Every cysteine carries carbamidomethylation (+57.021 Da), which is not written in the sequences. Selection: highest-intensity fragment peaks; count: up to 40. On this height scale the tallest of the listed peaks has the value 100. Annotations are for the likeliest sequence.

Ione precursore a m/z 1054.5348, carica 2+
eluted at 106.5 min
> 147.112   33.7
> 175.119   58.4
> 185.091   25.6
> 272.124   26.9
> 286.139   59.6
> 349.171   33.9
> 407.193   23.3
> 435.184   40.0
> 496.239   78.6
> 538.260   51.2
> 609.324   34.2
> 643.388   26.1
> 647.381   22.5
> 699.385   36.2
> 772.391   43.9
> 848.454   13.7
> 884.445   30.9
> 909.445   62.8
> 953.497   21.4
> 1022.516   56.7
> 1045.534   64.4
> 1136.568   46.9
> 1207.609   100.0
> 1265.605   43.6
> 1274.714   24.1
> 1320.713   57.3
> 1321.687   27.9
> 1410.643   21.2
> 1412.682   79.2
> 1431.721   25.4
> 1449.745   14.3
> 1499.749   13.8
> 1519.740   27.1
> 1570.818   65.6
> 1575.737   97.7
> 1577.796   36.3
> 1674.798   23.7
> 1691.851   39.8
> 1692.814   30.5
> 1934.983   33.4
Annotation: 147.112 [y1 +K]; 349.171 [y3 +SD]; 496.239 [y4 +F]; 609.324 [y5 +I]; 772.391 [y6 +Y]; 909.445 [y7 +H]; 1022.516 [y8 +I]; 1207.609 [y10 +GQ]; 1320.713 [y11 +L]; 1577.796 [y13 +EQ]; 1691.851 [y14 +N]; 953.497 [y16++ +TL]; 1499.749 [b13]; 1431.721 [y12-NH3]; 1674.798 [y14-NH3]; 185.091 [b2-H2O]; 286.139 [b3-H2O]; 884.445 [b8-NH3]; 1045.534 [p-H2O++]
Proposed peptides:
#1 TTTLNEQLGQIHYIFSDK (very high, 99%)
Theoretical neutral mass: 2107.0586 Da
Precursor mass error: -1.7 ppm
Matched intensity: 51%
Backbone bonds with an ion: 12 of 17
Observed mass: 2107.055 Da
Stretches of unproven order: T3-L4, E6-Q7, G9-Q10, S16-D17

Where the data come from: Sample origin: Homo sapiens. Experimental condition: material: colon mucosal biopsy (sigmoid colon); clinical group: healthy; treatment: RNAlater; time: 0 min before stabilization; method: label-free nanoLC-MS/MS, Q Exactive Plus, positive HCD. Protein digestion was performed with trypsin. How were the ions fragmented? By HCD.